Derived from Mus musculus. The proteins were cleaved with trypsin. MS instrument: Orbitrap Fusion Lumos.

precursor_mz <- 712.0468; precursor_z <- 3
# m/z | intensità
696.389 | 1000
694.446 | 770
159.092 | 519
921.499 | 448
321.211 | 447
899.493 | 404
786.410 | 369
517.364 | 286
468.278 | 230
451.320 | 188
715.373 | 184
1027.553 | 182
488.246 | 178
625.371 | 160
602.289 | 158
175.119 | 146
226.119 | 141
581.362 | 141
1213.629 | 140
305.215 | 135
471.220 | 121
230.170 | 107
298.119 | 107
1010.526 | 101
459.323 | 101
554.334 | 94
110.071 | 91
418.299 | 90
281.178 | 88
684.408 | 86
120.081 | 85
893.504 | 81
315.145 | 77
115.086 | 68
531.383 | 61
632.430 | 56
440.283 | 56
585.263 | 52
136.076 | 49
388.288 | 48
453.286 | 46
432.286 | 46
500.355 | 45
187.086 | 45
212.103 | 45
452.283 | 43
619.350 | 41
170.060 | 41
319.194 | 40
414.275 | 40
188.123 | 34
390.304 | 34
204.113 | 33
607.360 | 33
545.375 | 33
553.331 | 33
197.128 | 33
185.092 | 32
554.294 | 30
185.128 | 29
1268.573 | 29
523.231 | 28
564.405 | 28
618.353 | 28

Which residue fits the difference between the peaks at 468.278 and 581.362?
The residue matching the gap of 113.084 is leucine or isoleucine (L/I), residue mass 113.084.

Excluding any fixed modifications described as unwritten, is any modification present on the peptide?
Yes. The peptide carries the following: a TMTpro tag on the N-terminus.

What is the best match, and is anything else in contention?
[+304.2071]-YLDPQWQLALNPSER
Estimated probability: 0.99

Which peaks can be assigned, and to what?
mz,ion
175.119,y1+ +R
488.246,y4+ +PSE
602.289,y5+ +N
715.373,y6+ +L
786.410,y7+ +A
899.493,y8+ +L
1027.553,y9+ +Q
1213.629,y10+ +W
468.278,b1+ +[+304.2071]-Y
581.362,b2+ +L
696.389,b3+ +D
921.499,b5+ +PQ
471.220,y4-NH3+
585.263,y5-NH3+
1010.526,y9-NH3+
440.283,a1+
893.504,a5+
185.092,internal-PS
185.128,internal-LA
212.103,internal-NP
226.119,internal-PQ
315.145,internal-QW
136.076,Imm-Y
159.092,Imm-W
305.215,cleaved tag

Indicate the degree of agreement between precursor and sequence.
The computed m/z is 712.0466; the error is therefore +0.3 ppm.